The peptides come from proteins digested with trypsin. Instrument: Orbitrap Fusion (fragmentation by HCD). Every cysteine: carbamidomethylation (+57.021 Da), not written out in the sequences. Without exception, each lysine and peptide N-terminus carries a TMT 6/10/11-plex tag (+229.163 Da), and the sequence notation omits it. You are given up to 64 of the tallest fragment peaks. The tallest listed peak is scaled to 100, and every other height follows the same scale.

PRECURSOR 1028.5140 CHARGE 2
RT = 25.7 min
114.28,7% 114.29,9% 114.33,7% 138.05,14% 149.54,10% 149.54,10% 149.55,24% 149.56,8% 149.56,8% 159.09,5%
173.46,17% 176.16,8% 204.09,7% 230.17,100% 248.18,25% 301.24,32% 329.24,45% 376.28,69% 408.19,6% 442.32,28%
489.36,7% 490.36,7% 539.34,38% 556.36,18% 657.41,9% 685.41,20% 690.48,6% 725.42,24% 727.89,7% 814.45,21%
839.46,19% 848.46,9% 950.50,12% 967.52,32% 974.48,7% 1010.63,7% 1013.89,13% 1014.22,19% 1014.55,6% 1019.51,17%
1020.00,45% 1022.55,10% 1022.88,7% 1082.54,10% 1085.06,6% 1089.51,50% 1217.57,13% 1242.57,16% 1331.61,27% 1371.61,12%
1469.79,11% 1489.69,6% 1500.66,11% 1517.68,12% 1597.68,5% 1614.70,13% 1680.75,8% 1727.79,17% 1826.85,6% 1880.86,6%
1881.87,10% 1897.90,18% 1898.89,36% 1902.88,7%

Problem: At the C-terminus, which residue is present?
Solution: The residue is lysine (K).

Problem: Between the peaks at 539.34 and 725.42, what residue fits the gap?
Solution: With a residue mass of 186.08, tryptophan (W) matches the gap of 186.08.

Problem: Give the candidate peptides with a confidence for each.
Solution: VLNEECDQNWYK
Confidence in the match: 99%
Competing matches: nothing close

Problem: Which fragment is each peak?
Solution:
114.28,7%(unassigned) 114.29,9%(unassigned) 114.33,7%(unassigned) 138.05,14%(unassigned) 149.54,10%(unassigned) 149.54,10%(unassigned) 149.55,24%(unassigned) 149.56,8%(unassigned) 149.56,8%(unassigned) 159.09,5%(Imm-W)
173.46,17%(unassigned) 176.16,8%(unassigned) 204.09,7%(unassigned) 230.17,100%(cleaved tag) 248.18,25%(unassigned) 301.24,32%(a(1)) 329.24,45%(b(1)) 376.28,69%(y(1)) 408.19,6%(unassigned) 442.32,28%(b(2))
489.36,7%(unassigned) 490.36,7%(unassigned) 539.34,38%(y(2)) 556.36,18%(b(3)) 657.41,9%(a(4)) 685.41,20%(b(4)) 690.48,6%(unassigned) 725.42,24%(y(3)) 727.89,7%(unassigned) 814.45,21%(b(5))
839.46,19%(y(4)) 848.46,9%(unassigned) 950.50,12%(y(5)-NH3) 967.52,32%(y(5)) 974.48,7%(b(6)) 1010.63,7%(unassigned) 1013.89,13%(unassigned) 1014.22,19%(unassigned) 1014.55,6%(unassigned) 1019.51,17%(precursor-H2O 2+)
1020.00,45%(precursor-NH3 2+) 1022.55,10%(unassigned) 1022.88,7%(unassigned) 1082.54,10%(y(6)) 1085.06,6%(unassigned) 1089.51,50%(b(7)) 1217.57,13%(b(8)) 1242.57,16%(y(7)) 1331.61,27%(b(9)) 1371.61,12%(y(8))
1469.79,11%(unassigned) 1489.69,6%(a(10)) 1500.66,11%(y(9)) 1517.68,12%(b(10)) 1597.68,5%(y(10)-NH3) 1614.70,13%(y(10)) 1680.75,8%(b(11)) 1727.79,17%(y(11)) 1826.85,6%(unassigned) 1880.86,6%(unassigned)
1881.87,10%(unassigned) 1897.90,18%(unassigned) 1898.89,36%(unassigned) 1902.88,7%(unassigned)

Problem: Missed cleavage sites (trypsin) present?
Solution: No.

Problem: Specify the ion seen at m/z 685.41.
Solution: mz=685.41; ion=b(4); description=the first 4 residues (VLNE), charge 1+

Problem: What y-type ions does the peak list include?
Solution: y1, y2, y3, y4, y5, y6, y7, y8, y9, y10 and y11.

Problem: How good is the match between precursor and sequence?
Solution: Since the calculated m/z is 1028.5141, the error works out to -0.1 ppm.